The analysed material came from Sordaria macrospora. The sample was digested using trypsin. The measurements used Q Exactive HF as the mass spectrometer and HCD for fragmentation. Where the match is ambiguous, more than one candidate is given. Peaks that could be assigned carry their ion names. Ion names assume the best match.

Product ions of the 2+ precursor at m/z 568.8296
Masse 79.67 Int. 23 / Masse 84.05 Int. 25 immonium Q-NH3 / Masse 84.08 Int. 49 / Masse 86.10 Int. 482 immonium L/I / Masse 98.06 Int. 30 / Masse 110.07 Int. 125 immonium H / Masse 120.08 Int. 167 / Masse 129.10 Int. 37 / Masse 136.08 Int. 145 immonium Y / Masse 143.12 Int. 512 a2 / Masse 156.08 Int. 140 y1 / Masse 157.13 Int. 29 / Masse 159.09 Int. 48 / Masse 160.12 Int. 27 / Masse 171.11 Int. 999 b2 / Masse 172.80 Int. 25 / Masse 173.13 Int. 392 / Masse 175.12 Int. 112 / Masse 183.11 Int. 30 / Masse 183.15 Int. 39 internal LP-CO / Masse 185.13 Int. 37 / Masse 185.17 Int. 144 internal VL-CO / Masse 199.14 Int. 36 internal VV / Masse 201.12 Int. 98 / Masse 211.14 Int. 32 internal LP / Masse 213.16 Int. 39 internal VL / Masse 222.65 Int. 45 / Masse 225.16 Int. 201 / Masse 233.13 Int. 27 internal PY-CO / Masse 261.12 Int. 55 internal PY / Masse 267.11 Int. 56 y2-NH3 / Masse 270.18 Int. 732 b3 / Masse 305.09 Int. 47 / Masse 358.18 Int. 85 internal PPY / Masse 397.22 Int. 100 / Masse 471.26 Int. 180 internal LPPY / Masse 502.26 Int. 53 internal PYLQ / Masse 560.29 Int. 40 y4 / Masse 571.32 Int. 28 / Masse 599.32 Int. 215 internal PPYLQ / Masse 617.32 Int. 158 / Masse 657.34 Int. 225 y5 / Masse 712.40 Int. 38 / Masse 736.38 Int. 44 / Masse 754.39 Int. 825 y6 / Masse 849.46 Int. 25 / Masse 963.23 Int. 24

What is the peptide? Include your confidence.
{"AVVLPPYLQH": 0.99}